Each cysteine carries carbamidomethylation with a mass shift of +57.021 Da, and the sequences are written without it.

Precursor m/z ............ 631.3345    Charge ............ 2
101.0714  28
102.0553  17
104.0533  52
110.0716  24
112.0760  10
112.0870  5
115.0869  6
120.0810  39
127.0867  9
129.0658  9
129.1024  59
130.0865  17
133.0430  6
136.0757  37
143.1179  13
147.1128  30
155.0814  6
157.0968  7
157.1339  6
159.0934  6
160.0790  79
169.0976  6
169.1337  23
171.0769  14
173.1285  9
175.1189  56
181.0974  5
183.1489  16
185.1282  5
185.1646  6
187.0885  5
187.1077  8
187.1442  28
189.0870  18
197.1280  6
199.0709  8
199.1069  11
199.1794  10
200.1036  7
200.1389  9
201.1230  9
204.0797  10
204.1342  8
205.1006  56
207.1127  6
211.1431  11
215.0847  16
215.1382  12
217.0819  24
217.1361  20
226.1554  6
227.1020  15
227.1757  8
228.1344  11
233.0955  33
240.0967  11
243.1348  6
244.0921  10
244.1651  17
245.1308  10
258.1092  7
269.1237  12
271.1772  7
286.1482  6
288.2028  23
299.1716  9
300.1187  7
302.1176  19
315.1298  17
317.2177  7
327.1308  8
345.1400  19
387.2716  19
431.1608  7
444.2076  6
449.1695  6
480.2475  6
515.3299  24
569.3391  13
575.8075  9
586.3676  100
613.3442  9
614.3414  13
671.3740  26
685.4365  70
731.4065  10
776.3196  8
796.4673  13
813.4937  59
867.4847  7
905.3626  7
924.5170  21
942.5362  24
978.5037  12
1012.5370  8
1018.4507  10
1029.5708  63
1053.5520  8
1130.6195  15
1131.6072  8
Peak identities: 175.1189 = y1 +R; 288.2028 = y2 +L; 387.2716 = y3 +V; 515.3299 = y4 +Q; 586.3676 = y5 +A; 685.4365 = y6 +V; 813.4937 = y7 +Q; 942.5362 = y8 +E; 1029.5708 = y9 +S; 1130.6195 = y10 +T; 233.0955 = b2 +MT; 449.1695 = b4 +SE; 271.1772 = y2-NH3; 569.3391 = y5-NH3; 796.4673 = y7-NH3; 1012.5370 = y9-NH3; 215.0847 = b2-H2O; 302.1176 = b3-H2O; 431.1608 = b4-H2O; 205.1006 = a2; 171.0769 = internal TS-H2O; 189.0870 = internal TS; 199.0709 = internal SE-H2O; 200.1036 = internal AQ; 200.1389 = internal QV-CO; 217.0819 = internal SE; 228.1344 = internal QV; 240.0967 = internal EQ-H2O; 258.1092 = internal EQ; 299.1716 = internal QVA; 327.1308 = internal SEQ-H2O; 345.1400 = internal SEQ; 444.2076 = internal SEQV; 101.0714 = imm Q; 102.0553 = imm E; 104.0533 = imm M; 112.0870 = imm R-NH3
Proposed peptide: MTSEQVAQVLR [confident]
PTMs: none; Precursor mass error: +3.8 ppm; Bonds covered: 10 of 10; From protein: InaD-like protein (PATJ, Q8NI35); Residues: 304-314; Protein's organism: Homo sapiens

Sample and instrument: The biological source of the sample is Homo sapiens. Experimental condition: material: cell line; strain: OVKATE. Spectra were acquired by HCD fragmentation.